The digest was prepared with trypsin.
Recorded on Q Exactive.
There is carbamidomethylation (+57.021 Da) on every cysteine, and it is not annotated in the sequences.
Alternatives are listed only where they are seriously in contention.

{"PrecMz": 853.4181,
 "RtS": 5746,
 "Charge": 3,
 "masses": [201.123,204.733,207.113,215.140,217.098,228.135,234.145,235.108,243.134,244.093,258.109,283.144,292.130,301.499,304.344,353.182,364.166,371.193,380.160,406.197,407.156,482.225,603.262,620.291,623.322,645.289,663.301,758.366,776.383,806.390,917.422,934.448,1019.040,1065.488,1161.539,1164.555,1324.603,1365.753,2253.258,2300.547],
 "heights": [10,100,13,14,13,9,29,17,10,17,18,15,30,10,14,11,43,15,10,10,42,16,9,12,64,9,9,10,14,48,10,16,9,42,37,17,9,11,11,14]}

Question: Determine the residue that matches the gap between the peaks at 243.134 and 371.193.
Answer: The distance between the peaks is 128.059, which fits the residue mass of glutamine (Q), 128.059.

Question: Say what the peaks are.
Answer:
y2	234.145
y5	620.291
y7	806.390
y8	934.448
y9	1065.488
y10	1164.555
b2	243.134
b3	371.193
b5	663.301
b6	776.383
y5-NH3	603.262
y8-NH3	917.422
b3-H2O	353.182
b4-H2O	482.225
b5-H2O	645.289
b6-H2O	758.366
a2	215.140
VQ internal	228.135
QD internal	244.093
QE internal	258.109
YQ internal	292.130
EYI internal	406.197
YQD internal	407.156

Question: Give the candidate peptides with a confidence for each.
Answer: ELQEYIIYQDVVMQSVQEESK
Estimated confidence: very high, 99%
Next best: none in contention